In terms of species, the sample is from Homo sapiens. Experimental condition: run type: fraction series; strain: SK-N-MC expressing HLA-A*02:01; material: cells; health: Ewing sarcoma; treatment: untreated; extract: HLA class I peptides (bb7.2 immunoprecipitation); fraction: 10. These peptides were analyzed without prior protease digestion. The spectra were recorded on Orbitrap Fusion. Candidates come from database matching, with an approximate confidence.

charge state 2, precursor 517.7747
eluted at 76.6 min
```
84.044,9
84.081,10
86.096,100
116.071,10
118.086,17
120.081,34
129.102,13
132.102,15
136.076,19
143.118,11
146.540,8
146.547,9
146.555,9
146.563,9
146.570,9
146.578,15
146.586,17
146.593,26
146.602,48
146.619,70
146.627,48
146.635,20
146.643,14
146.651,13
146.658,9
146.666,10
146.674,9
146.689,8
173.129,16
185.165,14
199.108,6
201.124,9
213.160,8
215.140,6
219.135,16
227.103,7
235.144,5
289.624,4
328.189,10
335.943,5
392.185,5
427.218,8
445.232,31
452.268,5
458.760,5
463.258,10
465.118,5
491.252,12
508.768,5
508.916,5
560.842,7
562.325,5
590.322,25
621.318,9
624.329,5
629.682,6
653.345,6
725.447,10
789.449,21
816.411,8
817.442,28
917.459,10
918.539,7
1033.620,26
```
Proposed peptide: VLDYVPETV (confidence 0.99)
PTMs: none
Elemental formula: C48H75N9O16
Precursor error: +1.6 ppm
Intensity explained: 33%
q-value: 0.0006
Protein: Glycogen synthase kinase-3 beta (GSK3B, P49841)
Protein positions: 131-139
Protein's organism: Homo sapiens
Neutral mass: 1033.535 Da
Order not shown by the fragments: V1-L2, P6-E7
Peak labels: {"118.09": "y(1)", "219.14": "y(2)", "445.23": "y(4)", "213.16": "b(2)", "328.19": "b(3)", "491.25": "b(4)", "590.32": "b(5)", "816.41": "b(7)", "917.46": "b(8)", "201.12": "y(2)-H2O", "427.22": "y(4)-H2O", "185.17": "a(2)", "463.26": "a(4)", "562.33": "a(5)", "508.77": "precursor-H2O++", "392.19": "internal LDY", "84.04": "imm(E-H2O)", "86.10": "imm(L/I)", "136.08": "imm(Y)"}